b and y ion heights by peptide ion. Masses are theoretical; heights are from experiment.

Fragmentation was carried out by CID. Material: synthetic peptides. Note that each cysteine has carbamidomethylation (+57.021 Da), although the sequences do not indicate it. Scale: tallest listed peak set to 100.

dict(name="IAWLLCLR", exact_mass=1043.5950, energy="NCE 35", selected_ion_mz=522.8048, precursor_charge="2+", msms=[(175.1190, 5, "y1"), (185.1284, 11, "b2"), (288.2030, 6, "y2"), (371.2078, 29, "b3"), (430.7442, 100, "y6(2+)"), (448.2337, 45, "y3"), (466.2628, 17, "y7(2+)"), (484.2918, 39, "b4"), (561.3177, 75, "y4"), (597.3759, 26, "b5"), (674.4018, 40, "y5"), (757.4066, 5, "b6"), (860.4811, 62, "y6"), (870.4906, 9, "b7"), (931.5182, 7, "y7")])

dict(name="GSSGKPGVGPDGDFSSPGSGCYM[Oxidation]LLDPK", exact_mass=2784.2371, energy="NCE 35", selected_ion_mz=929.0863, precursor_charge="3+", msms=[(359.1925, 10, "y3"), (417.2092, 1, "b5"), (472.2766, 3, "y4"), (498.7409, 1, "b12(2+)"), (528.2487, 1, "y8(2+)"), (556.2543, 3, "b13(2+)"), (571.2834, 2, "b7"), (585.3607, 6, "y5"), (600.2754, 4, "y10(2+)"), (629.7886, 6, "b14(2+)"), (670.3519, 25, "b8"), (673.3046, 5, "b15(2+)"), (677.3125, 100, "y12(2+)"), (716.8206, 14, "b16(2+)"), (720.8285, 21, "y13(2+)"), (727.3734, 6, "b9"), (732.3961, 4, "y6"), (764.3445, 5, "y14(2+)"), (765.3470, 7, "b17(2+)"), (793.8577, 5, "b18(2+)"), (824.4261, 6, "b10"), (837.3737, 11, "b19(2+)"), (837.8787, 11, "y15(2+)"), (865.8845, 13, "b20(2+)"), (895.4594, 8, "y7"), (939.4531, 4, "b11"), (945.8998, 1, "b21(2+)"), (996.4745, 6, "b12"), (1027.4314, 3, "b22(2+)"), (1029.9427, 8, "y19(2+)"), (1055.4900, 8, "y8"), (1058.4535, 28, "y20(2+)"), (1100.9491, 5, "b23(2+)"), (1107.9878, 4, "y21(2+)"), (1111.5015, 19, "b13"), (1112.5115, 22, "y9"), (1136.4984, 3, "y22(2+)"), (1157.4912, 8, "b24(2+)"), (1185.0249, 4, "y23(2+)"), (1199.5435, 10, "y10"), (1214.0332, 38, "b25(2+)"), (1249.0724, 2, "y24(2+)"), (1256.5649, 5, "y11"), (1258.5698, 11, "b14"), (1271.5466, 62, "b26(2+)"), (1345.6019, 8, "b15"), (1353.6177, 35, "y12"), (1432.6339, 35, "b16"), (1440.6498, 4, "y13"), (1527.6818, 2, "y14")])

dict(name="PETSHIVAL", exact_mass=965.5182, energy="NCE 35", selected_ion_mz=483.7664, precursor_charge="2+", msms=[(203.1390, 16, "y2"), (227.1026, 5, "b2"), (276.6788, 3, "y5(2+)"), (302.2074, 5, "y3"), (333.1663, 33, "b6(2+)"), (382.7005, 49, "b7(2+)"), (415.2915, 2, "y4"), (418.2191, 100, "b8(2+)"), (552.3504, 16, "y5"), (665.3253, 24, "b6"), (740.4301, 8, "y7"), (764.3937, 33, "b7"), (835.4308, 11, "b8"), (869.4727, 1, "y8")])

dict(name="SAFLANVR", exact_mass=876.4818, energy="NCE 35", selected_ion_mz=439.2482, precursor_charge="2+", msms=[(159.0764, 13, "b2"), (175.1190, 19, "y1"), (274.1874, 4, "y2"), (286.6794, 2, "y5(2+)"), (306.1448, 26, "b3"), (360.2136, 100, "y6(2+)"), (388.2303, 23, "y3"), (395.7321, 35, "y7(2+)"), (419.2289, 39, "b4"), (459.2674, 67, "y4"), (490.2660, 13, "b5"), (572.3515, 43, "y5"), (604.3090, 2, "b6"), (703.3774, 6, "b7"), (719.4199, 41, "y6")])

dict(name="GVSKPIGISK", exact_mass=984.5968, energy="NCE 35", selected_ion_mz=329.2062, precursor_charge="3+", msms=[(157.0972, 9, "b2"), (291.6841, 1, "b6(2+)"), (372.2242, 2, "b4"), (404.2504, 4, "y4"), (415.2607, 100, "y8(2+)"), (614.3872, 1, "y6")])

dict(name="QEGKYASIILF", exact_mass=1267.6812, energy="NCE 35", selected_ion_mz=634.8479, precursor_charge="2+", msms=[(258.1085, 4, "b2"), (279.1703, 32, "y2"), (315.1299, 1, "b3"), (339.1663, 1, "b6(2+)"), (392.2544, 10, "y3"), (439.2243, 10, "b8(2+)"), (443.2249, 4, "b4"), (477.7866, 11, "y8(2+)"), (495.7664, 66, "b9(2+)"), (505.3384, 3, "y4"), (506.2973, 2, "y9(2+)"), (552.3084, 86, "b10(2+)"), (592.3705, 4, "y5"), (606.2882, 100, "b5"), (677.3253, 7, "b6"), (764.3574, 3, "b7"), (826.4709, 2, "y7"), (877.4414, 20, "b8"), (990.5255, 46, "b9"), (1011.5873, 6, "y9"), (1103.6095, 7, "b10")])

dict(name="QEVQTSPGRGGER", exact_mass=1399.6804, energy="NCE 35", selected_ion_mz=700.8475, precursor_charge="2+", msms=[(418.2045, 11, "y4"), (522.7627, 4, "y10(2+)"), (572.2969, 100, "y11(2+)"), (613.7916, 7, "b12(2+)"), (636.8182, 11, "y12(2+)"), (673.3151, 7, "b6"), (728.3798, 7, "y7"), (815.4119, 4, "y8"), (1226.5760, 19, "b12")])

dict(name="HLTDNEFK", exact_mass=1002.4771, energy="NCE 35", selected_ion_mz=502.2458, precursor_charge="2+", msms=[(147.1128, 2, "y1"), (234.1161, 2, "b4(2+)"), (251.1503, 51, "b2"), (294.1812, 44, "y2"), (352.1979, 2, "b3"), (467.2249, 22, "b4"), (537.2667, 23, "y4"), (581.2678, 2, "b5"), (652.2937, 6, "y5"), (710.3104, 61, "b6"), (753.3414, 100, "y6"), (857.3788, 13, "b7"), (866.4254, 29, "y7")])